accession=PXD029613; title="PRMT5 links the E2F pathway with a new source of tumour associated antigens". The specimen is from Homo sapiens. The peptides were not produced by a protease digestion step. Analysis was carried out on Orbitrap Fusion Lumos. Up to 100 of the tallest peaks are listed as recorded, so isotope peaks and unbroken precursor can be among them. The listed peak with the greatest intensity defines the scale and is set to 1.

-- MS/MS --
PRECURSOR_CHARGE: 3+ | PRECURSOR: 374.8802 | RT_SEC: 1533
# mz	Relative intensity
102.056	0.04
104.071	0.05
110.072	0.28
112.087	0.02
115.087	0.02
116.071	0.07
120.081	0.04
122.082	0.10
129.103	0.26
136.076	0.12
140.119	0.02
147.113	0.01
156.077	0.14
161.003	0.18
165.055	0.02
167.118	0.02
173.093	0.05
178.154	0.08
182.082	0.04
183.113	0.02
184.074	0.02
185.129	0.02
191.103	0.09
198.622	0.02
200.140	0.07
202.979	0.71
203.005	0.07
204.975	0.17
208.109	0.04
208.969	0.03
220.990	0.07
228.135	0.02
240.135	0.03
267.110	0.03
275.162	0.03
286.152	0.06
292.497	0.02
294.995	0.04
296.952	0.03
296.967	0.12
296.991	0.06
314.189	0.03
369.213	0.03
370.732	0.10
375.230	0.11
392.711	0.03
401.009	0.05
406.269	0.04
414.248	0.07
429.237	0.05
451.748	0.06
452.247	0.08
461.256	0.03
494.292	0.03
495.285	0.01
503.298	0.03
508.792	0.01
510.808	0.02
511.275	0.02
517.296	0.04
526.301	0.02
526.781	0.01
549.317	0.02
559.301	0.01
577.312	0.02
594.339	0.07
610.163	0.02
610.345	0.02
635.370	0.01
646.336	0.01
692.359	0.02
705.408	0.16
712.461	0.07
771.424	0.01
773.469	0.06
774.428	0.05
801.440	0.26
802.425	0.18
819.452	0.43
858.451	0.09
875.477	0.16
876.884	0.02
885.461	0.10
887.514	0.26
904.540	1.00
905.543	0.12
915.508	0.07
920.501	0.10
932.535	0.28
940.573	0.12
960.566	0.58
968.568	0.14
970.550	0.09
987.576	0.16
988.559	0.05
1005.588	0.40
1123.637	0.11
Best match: REKYKNITA (near certain, 99%)
Modifications: none
Formula: C49H83N15O15
Theoretical neutral mass: 1121.6193 Da
Precursor mass error: -0.5 ppm
Matched intensity: 32%
Protein: Centlein (CNTLN, Q9NXG0)
Species: Homo sapiens
Neutral mass: 1121.619 Da
Annotated peaks:
mz,ion
102.056,imm. E
112.087,imm. R-17
136.076,imm. Y
173.093,y2-18
191.103,y2
198.622,b3-18^2
286.152,b2
414.248,b3
517.296,b8^2
549.317,a4
559.301,b4-18
577.312,b4
692.359,y6-17
705.408,b5
801.440,b6-18
802.425,b6-17
819.452,b6
904.540,a7
905.543,a7 M+1
915.508,b7-17
932.535,b7